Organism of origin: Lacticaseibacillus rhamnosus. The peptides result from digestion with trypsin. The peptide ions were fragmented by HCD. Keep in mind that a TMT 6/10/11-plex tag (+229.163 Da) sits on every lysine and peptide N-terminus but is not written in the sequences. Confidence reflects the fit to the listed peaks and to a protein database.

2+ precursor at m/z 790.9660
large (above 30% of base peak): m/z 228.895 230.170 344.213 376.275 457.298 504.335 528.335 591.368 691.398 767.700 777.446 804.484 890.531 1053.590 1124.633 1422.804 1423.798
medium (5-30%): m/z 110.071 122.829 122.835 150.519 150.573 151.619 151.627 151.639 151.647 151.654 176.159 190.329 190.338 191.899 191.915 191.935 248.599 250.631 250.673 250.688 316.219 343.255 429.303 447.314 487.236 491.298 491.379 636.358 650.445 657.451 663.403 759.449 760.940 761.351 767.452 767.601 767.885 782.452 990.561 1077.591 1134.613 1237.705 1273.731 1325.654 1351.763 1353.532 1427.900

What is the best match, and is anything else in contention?
NIAYIWSGAK, probability 99%

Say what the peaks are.
tag ion	230.170
a1	316.219
b1	344.213
y1	376.275
a2	429.303
y2	447.314
b2	457.298
y3	504.335
b3	528.335
y4	591.368
a4	663.403
b4	691.398
y5	777.446
p-NH3 2+	782.452
b5	804.484
y6	890.531
b6	990.561
y7	1053.590
b7	1077.591
y8	1124.633
b8	1134.613
y9	1237.705

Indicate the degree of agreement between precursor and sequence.
Expected m/z 790.9637; deviation +2.9 ppm.